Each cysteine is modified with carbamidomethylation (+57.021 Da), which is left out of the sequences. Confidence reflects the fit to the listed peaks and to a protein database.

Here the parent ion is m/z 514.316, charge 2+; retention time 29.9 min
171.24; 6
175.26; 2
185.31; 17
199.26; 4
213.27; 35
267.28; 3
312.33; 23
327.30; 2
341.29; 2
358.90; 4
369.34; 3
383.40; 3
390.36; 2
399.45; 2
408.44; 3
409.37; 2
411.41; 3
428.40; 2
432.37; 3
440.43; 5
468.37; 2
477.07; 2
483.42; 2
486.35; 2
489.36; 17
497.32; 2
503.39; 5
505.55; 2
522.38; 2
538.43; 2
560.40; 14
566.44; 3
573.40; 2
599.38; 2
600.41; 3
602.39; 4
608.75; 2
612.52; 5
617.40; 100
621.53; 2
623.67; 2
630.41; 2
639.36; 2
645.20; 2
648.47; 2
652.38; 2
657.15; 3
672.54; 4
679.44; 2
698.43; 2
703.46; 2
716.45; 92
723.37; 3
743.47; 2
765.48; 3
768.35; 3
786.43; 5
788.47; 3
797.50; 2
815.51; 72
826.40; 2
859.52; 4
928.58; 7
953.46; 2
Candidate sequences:
1) VLVVGAGSIGR: 0.99
Intensity explained: 77%
Cleavages seen: 7 of 10
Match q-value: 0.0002
Observed mass: 1026.617 Da
Stretches of unproven order: S8-R11
Explained peaks: 617.40 (y7); 716.45 (y8); 815.51 (y9); 213.27 (b2); 312.33 (b3); 489.36 (y5); 185.31 (a2); 560.40 (y6); 928.58 (y10); 440.43 (a5); 358.90 (y8^2+); 383.40 (a4); 432.37 (y4); 408.44 (y9^2+); 600.41 (y7-17); 411.41 (b4); 698.43 (y8-18); 468.37 (b5)

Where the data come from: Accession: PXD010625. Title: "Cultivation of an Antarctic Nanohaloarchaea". The sample: run type: fraction series; organism: Candidatus Nanohaloarchaeum antarcticus with Halorubrum lacusprofundi (enrichment co-culture); material: cells (whole cell protein extract); extract: SDS-PAGE gel slice, in-gel trypsin digest; fraction: gel slice below 52 kDa. Digestion protease: trypsin. The instrument in this experiment was Orbitrap Fusion Lumos. Expect fragment mass errors of up to 0.5 m/z.